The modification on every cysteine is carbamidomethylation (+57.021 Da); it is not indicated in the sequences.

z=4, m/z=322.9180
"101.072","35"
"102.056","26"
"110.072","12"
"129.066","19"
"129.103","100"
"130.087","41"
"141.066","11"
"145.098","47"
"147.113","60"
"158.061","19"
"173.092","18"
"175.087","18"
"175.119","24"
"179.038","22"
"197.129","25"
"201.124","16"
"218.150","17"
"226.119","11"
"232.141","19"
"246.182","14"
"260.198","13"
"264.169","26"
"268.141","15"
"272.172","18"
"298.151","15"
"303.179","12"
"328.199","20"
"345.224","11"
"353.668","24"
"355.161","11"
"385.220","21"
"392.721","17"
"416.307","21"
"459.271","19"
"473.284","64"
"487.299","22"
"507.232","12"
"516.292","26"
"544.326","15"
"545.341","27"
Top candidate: DKQDEEQRLK 0.60
Neutral mass: 1287.643 Da
Assigned peaks:
"101.072","35" (immonium Q)
"102.056","26" (immonium E)
"110.072","12" (unknown)
"129.066","19" (unknown)
"129.103","100" (y1-H2O)
"130.087","41" (y1-NH3)
"141.066","11" (unknown)
"145.098","47" (unknown)
"147.113","60" (y1)
"158.061","19" (unknown)
"173.092","18" (unknown)
"175.087","18" (unknown)
"175.119","24" (unknown)
"179.038","22" (unknown)
"197.129","25" (unknown)
"201.124","16" (unknown)
"218.150","17" (unknown)
"226.119","11" (b2-H2O)
"232.141","19" (unknown)
"246.182","14" (unknown)
"260.198","13" (y2)
"264.169","26" (y4-NH3²⁺)
"268.141","15" (unknown)
"272.172","18" (unknown)
"298.151","15" (unknown)
"303.179","12" (unknown)
"328.199","20" (y5-H2O²⁺)
"345.224","11" (unknown)
"353.668","24" (unknown)
"355.161","11" (b3-NH3)
"385.220","21" (unknown)
"392.721","17" (y6-H2O²⁺)
"416.307","21" (unknown)
"459.271","19" (unknown)
"473.284","64" (unknown)
"487.299","22" (unknown)
"507.232","12" (unknown)
"516.292","26" (unknown)
"544.326","15" (unknown)
"545.341","27" (unknown)

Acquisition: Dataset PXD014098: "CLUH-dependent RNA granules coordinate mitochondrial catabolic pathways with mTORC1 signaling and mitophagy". The sample is from Mus musculus. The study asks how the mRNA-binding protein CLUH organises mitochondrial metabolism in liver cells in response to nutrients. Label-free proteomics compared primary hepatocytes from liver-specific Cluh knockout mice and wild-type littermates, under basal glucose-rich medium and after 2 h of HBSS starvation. The proteins had been digested by trypsin. Spectra were acquired by HCD fragmentation; the instrument was Q Exactive.